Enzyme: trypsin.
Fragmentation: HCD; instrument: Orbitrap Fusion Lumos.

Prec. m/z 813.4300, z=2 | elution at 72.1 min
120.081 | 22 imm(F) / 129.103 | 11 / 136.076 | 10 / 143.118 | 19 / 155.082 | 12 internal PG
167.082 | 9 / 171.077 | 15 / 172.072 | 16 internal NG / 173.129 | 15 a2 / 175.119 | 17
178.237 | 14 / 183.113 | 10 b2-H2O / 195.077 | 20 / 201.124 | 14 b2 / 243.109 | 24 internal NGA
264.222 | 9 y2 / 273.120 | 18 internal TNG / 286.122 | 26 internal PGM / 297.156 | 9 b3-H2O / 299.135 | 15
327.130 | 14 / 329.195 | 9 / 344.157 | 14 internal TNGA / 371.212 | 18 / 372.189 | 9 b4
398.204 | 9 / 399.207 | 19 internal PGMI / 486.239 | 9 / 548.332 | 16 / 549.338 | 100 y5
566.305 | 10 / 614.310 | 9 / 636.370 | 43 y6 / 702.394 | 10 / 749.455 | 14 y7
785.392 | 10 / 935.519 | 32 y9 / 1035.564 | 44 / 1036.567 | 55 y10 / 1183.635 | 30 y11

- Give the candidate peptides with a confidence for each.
  VTNGAFTGEISPGMIK[+4.0251] (confidence 99%)

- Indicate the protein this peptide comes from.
  Triosephosphate isomerase (TPI1, P60174), residues 70 to 85.

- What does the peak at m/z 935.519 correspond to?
  Assignment for m/z 935.519: y9, i.e. the last 9 residues (GEISPGMIK), charge 1+.

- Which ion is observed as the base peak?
  It is y5 at m/z 549.338: the last 5 residues (PGMIK), charge 1+.

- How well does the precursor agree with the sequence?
  Calculated m/z 813.4289 implies an error of +1.4 ppm.